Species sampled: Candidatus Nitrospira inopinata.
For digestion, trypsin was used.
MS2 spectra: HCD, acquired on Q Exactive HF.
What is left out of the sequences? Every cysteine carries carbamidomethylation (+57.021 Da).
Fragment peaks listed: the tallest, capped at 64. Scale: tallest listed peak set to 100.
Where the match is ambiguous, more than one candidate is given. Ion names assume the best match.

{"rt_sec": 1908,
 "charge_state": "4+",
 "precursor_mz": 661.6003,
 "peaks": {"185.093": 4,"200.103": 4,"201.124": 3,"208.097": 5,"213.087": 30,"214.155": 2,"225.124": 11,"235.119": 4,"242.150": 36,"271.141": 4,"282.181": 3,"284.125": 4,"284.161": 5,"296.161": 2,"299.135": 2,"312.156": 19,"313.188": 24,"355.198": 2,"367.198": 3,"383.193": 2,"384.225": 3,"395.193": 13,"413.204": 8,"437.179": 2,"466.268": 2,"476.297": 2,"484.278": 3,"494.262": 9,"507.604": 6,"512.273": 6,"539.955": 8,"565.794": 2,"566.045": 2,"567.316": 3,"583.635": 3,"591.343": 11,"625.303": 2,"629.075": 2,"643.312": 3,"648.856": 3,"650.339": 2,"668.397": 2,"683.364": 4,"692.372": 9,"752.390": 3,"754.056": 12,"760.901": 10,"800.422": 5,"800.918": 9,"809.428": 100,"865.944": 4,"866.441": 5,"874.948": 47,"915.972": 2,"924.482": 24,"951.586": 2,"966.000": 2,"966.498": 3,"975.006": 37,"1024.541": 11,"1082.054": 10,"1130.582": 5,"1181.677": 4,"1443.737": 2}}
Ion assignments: 668.397 -> y5, 951.586 -> y8 +AVI, 476.297 -> y8++, 1181.677 -> y10 +TE, 591.343 -> y10++, 648.856 -> y11++ +D, 692.372 -> y12++ +S, 760.901 -> y13++ +H, 507.604 -> y13+++, 809.428 -> y14++ +P, 539.955 -> y14+++, 874.948 -> y15++ +M, 583.635 -> y15+++, 924.482 -> y16++ +V, 975.006 -> y17++ +T, 650.339 -> y17+++, 1024.541 -> y18++ +V, 683.364 -> y18+++, 1082.054 -> y19++ +D, 1130.582 -> y20++ +P, 754.056 -> y20+++, 242.150 -> b2 +LQ, 313.188 -> b3 +A, 384.225 -> b4 +A, 752.390 -> y13-NH3++, 800.422 -> y14-H2O++, 800.918 -> y14-NH3++, 865.944 -> y15-H2O++, 866.441 -> y15-NH3++, 915.972 -> y16-NH3++, 966.000 -> y17-H2O++, 966.498 -> y17-NH3++, 225.124 -> b2-NH3, 296.161 -> b3-NH3, 367.198 -> b4-NH3, 214.155 -> a2, 185.093 -> PD-CO internal, 200.103 -> QA internal, 201.124 -> VT internal, 213.087 -> PD internal, 235.119 -> PH internal, 271.141 -> QAA internal, 284.125 -> APD internal, 312.156 -> PDV internal, 383.193 -> APDV internal, 413.204 -> PDVT internal, 437.179 -> PHSD internal, 512.273 -> PDVTV internal, 643.312 -> PDVTVM internal
Peptide: LQAAPDVTVMPHSDTEAVIHTVRR (firm, 99%)
PTMs: none | Molecular formula: C113H187N35O36S | Theoretical neutral mass: 2642.3599 Da | Precursor mass error: +4.6 ppm | Bonds covered: 15 of 23 | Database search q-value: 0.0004 | Source protein: Hemerythrin-like domain-containing protein (NITINOP_0167, A0A0S4KLA6) | Organism: Candidatus Nitrospira | Precursor neutral mass: 2642.372 Da